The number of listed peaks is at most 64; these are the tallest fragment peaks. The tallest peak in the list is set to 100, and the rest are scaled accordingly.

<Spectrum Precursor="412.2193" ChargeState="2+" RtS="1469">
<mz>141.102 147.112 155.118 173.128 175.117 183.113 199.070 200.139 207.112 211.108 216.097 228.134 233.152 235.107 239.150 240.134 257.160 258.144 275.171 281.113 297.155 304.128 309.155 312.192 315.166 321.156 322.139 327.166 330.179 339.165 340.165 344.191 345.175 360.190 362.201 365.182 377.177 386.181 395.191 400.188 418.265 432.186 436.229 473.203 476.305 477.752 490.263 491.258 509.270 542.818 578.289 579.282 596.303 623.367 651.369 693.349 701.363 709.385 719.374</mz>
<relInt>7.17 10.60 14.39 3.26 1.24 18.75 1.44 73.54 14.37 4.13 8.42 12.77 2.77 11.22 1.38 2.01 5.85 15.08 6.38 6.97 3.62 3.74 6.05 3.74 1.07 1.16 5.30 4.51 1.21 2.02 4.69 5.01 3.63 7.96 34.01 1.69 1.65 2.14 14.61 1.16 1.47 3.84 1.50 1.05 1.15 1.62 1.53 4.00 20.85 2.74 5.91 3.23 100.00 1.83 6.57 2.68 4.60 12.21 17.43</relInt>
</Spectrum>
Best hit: NLSFSQK (0.99)
Formula: C36H58N10O12 | Mass error: +0.6 ppm | Observed mass: 822.424 Da
What each peak is: [(147.112, "y1"), (275.171, "y2"), (362.201, "y3"), (509.270, "y4"), (596.303, "y5"), (709.385, "y6"), (228.134, "b2"), (315.166, "b3"), (257.160, "y2-H2O"), (258.144, "y2-NH3"), (344.191, "y3-H2O"), (345.175, "y3-NH3"), (491.258, "y4-H2O"), (578.289, "y5-H2O"), (211.108, "b2-NH3"), (297.155, "b3-H2O"), (200.139, "a2"), (207.112, "int(SF-CO)"), (216.097, "int(SQ)"), (235.107, "int(SF)"), (304.128, "int(SFS-H2O)"), (322.139, "int(SFS)")]

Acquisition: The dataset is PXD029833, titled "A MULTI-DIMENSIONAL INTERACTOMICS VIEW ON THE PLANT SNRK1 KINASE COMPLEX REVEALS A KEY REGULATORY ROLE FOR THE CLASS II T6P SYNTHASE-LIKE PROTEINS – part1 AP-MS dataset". Species sampled: Arabidopsis thaliana. Protease used: trypsin.